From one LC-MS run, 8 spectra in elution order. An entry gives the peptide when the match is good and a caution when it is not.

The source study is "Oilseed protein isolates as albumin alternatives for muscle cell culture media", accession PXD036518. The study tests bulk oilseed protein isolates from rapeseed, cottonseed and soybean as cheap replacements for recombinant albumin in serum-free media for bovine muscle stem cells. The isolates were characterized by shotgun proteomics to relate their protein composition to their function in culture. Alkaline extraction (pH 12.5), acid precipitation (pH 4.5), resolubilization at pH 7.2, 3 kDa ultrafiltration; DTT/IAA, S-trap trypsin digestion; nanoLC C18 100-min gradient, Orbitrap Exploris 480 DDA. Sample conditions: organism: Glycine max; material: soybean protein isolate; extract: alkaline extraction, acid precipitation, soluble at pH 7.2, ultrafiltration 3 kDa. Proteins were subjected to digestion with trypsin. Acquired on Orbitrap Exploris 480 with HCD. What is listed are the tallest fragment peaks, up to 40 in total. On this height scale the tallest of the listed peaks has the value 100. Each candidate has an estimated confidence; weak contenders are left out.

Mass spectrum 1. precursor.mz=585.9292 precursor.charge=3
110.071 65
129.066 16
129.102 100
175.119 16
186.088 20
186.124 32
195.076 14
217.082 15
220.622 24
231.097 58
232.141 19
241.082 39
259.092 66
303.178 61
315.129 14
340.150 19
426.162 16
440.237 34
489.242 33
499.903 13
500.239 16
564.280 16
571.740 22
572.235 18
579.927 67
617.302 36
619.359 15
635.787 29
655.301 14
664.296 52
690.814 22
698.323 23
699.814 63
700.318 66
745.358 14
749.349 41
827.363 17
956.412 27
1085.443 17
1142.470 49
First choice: EEVAGKGEEEEEHAGR
ID confidence: confident, 99%
PTMs: none
Chemical formula: C70H110N22O31
Bond coverage: 13 of 15
Source protein: Cupin type-1 domain-containing protein (LOC100813415, I1LHP6)
Location: 589-604
Measured neutral mass: 1754.766 Da
Annotated peaks:
110.071 immonium H
129.066 AG internal
175.119 y1
186.124 GK internal
220.622 y4²⁺
231.097 a2
232.141 y2
241.082 b2-H2O
259.092 b2
303.178 y3
340.150 b3-H2O
440.237 y4
499.903 y14³⁺
500.239 y14³⁺ iso1
571.740 y10²⁺
579.927 parent-H2O³⁺
635.787 y11²⁺
664.296 y12²⁺
690.814 y13-H2O²⁺
698.323 y6
699.814 y13²⁺
700.318 y13²⁺ iso1
749.349 y14²⁺
827.363 y7
956.412 y8
1085.443 y9
1142.470 y10

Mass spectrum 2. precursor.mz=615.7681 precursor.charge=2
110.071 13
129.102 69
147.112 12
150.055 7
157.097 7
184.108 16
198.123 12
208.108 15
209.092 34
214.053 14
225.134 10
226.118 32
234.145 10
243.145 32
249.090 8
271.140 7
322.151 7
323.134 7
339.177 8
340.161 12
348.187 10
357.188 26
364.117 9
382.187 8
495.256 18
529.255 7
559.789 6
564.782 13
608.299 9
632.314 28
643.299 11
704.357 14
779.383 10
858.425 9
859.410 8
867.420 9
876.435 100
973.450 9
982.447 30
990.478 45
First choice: TM[Oxidation]DYATDAAQK
ID confidence: probable, 90%
PTMs: oxidation on M2
Chemical formula: C50H79N13O21S
Bond coverage: 4 of 10
Measured neutral mass: 1229.522 Da
Annotated peaks:
129.102 y1-H2O
147.112 y1
249.090 b2
364.117 b3
704.357 y7
867.420 y8
982.447 y9

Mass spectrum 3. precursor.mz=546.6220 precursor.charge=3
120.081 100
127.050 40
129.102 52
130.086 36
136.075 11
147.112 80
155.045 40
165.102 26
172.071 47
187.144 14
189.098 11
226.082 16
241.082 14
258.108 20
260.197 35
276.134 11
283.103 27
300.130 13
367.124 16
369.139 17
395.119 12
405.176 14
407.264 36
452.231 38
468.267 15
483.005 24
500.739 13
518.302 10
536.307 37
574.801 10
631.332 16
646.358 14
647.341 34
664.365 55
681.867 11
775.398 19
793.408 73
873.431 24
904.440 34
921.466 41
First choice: FQTLFKNQYGHVR
ID confidence: probable, 90%
PTMs: none
Chemical formula: C76H112N22O19
Bond coverage: 5 of 12
Measured neutral mass: 1636.844 Da
Annotated peaks:
120.081 immonium F
136.075 immonium Y
276.134 b2
468.267 y4
574.801 y9²⁺
631.332 y5
681.867 y11²⁺
873.431 y7

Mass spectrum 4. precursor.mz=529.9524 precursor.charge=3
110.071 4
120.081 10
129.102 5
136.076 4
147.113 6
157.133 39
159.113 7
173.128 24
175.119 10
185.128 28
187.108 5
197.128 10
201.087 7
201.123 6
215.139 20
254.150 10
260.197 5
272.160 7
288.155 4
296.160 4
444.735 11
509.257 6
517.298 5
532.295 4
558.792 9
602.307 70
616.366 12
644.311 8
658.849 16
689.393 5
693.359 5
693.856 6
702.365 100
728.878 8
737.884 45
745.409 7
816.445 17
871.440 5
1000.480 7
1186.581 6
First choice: LASISVENIESNRR
ID confidence: confident, 99%
PTMs: none
Chemical formula: C65H114N22O24
Bond coverage: 9 of 13
Measured neutral mass: 1586.835 Da
Annotated peaks:
157.133 a2
159.113 SV-CO internal
173.128 SI-CO internal
175.119 y1
185.128 b2
187.108 SV internal
201.123 SI internal
254.150 b3-H2O
272.160 b3
288.155 SIS internal
444.735 y7²⁺
509.257 y8²⁺
532.295 y4
558.792 y9²⁺
602.307 y10²⁺
644.311 y5-NH3
658.849 y11²⁺
693.359 y12-H2O²⁺
693.856 y12-NH3²⁺
702.365 y12²⁺
728.878 y13-H2O²⁺
737.884 y13²⁺
871.440 y7-NH3
1000.480 y8-NH3
1186.581 y10-NH3

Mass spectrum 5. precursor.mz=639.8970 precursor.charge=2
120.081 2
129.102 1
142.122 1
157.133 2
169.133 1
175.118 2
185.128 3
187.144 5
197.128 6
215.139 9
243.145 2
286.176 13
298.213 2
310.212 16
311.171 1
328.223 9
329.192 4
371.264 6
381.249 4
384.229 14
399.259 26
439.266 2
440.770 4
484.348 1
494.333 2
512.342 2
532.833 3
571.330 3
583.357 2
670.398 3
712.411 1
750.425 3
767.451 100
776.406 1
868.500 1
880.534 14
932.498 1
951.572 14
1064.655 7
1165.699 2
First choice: ITLAIPVNKPGR
ID confidence: confident, 99%
PTMs: none
Chemical formula: C58H103N17O15
Bond coverage: 9 of 11
Measured neutral mass: 1277.779 Da
Annotated peaks:
157.133 LA-CO internal
175.118 y1
185.128 LA internal
187.144 a2
197.128 b2-H2O
215.139 b2
243.145 NK internal
286.176 TLA internal
298.213 LAI internal
310.212 b3-H2O
311.171 PVN internal
328.223 b3
329.192 y3
371.264 a4
381.249 b4-H2O
384.229 y7²⁺
399.259 b4
439.266 PVNK internal
440.770 y8²⁺
484.348 a5
494.333 b5-H2O
512.342 b5
532.833 y10²⁺
571.330 y5
583.357 y11²⁺
670.398 y6
750.425 y7-NH3
767.451 y7
880.534 y8
951.572 y9
1064.655 y10
1165.699 y11

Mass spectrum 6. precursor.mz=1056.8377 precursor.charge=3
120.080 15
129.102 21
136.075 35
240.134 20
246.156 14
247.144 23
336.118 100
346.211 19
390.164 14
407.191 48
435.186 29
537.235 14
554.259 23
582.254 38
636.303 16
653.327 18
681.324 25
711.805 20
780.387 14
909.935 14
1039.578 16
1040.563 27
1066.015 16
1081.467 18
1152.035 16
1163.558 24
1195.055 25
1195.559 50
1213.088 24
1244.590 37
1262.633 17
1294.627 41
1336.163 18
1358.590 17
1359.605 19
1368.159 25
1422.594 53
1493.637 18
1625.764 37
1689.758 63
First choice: YGDVFVVSGDLAQKPVAPEDAAMM[Oxidation]QSAEAR
ID confidence: possible, 50%
Could also be: YGDVFVVSGDLAQKPVAPEDAAM[Oxidation]MQSAEAR - unlikely, 35%
The doubt is over which residue is modified.
Source protein: Seed maturation protein PM25 (PM25, Q9SEK9)
Location: 17-46
Measured neutral mass: 3167.491 Da
Annotated peaks (top candidate):
120.080 immonium F
136.075 immonium Y
246.156 y2
247.144 VF internal
336.118 b3
346.211 VFV internal
407.191 a4
435.186 b4
554.259 a5
582.254 b5
653.327 a6
681.324 b6
711.805 y13²⁺
780.387 b7
1081.467 y10
1195.055 y23²⁺
1195.559 y23²⁺ iso1
1244.590 y24²⁺
1358.590 y13-CH4SO
1359.605 y13-CH4SO iso1
1422.594 y13
1493.637 y14
1625.764 y16-CH4SO
1689.758 y16

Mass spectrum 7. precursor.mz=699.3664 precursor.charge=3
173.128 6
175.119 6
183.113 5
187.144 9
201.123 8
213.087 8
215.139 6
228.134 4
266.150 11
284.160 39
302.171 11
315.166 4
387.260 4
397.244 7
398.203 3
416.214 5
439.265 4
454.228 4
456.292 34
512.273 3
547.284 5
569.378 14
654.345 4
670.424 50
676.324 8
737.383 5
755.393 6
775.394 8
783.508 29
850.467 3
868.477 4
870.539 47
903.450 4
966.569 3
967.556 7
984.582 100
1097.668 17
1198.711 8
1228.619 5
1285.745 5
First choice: PGLTIGDTIPDLQVETNQGK
ID confidence: likely, 70%
Could also be: PGITIGDTIPDLQVETNQGK - unlikely, 20%
The I/L forms fit the peaks equally well.
Measured neutral mass: 2095.077 Da
Annotated peaks (top candidate):
315.166 y3-NH3
547.284 y5
654.345 b7
676.324 y6
737.383 b8-H2O
755.393 b8
775.394 y7
850.467 b9-H2O
868.477 b9
903.450 y8
1228.619 y11
Looks chimeric with: ISTLNSLTLPALR (2+, m/z 699.92): y1 175.119, b2 201.123, b3 302.171, y4 456.292, y5 569.378, y6 670.424, y7 783.508, y8 870.539, y9 984.582, y10 1097.668, y11 1198.711, y12 1285.745

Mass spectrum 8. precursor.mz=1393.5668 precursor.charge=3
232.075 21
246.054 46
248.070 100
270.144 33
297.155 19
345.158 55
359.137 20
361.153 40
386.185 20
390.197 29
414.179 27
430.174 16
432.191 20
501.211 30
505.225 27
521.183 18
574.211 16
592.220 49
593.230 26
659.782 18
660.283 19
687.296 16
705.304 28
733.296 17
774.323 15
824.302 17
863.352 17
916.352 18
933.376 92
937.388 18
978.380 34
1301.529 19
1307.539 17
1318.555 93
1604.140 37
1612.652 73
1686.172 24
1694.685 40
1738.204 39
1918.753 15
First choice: SC[Carbamidomethyl]IC[Carbamidomethyl]ALSYPAQC[Carbamidomethyl]FC[Carbamidomethyl]VDITDFC[Carbamidomethyl]YEPC[Carbamidomethyl]KPSEDDKEN
ID confidence: probable, 90%
PTMs: carbamidomethylation on C2, carbamidomethylation on C4, carbamidomethylation on C12, carbamidomethylation on C14, carbamidomethylation on C21 and carbamidomethylation on C25
Chemical formula: C175H260N44O63S6
Bond coverage: 10 of 33
Measured neutral mass: 4177.679 Da
Annotated peaks:
232.075 C[Carbamidomethyl]A internal
248.070 b2
297.155 PAQ internal
345.158 IC[Carbamidomethyl]A internal
361.153 b3
386.185 PC[Carbamidomethyl]K internal
390.197 y3
432.191 C[Carbamidomethyl]ALS internal
505.225 y4
521.183 b4
574.211 b5-H2O
592.220 b5
659.782 y11²⁺
660.283 y11²⁺ iso1
687.296 b6-H2O
705.304 b6
774.323 b7-H2O
916.352 y8-NH3
933.376 y8
937.388 b8-H2O
1301.529 y11-NH3
1318.555 y11
1604.140 y26-NH3²⁺
1612.652 y26²⁺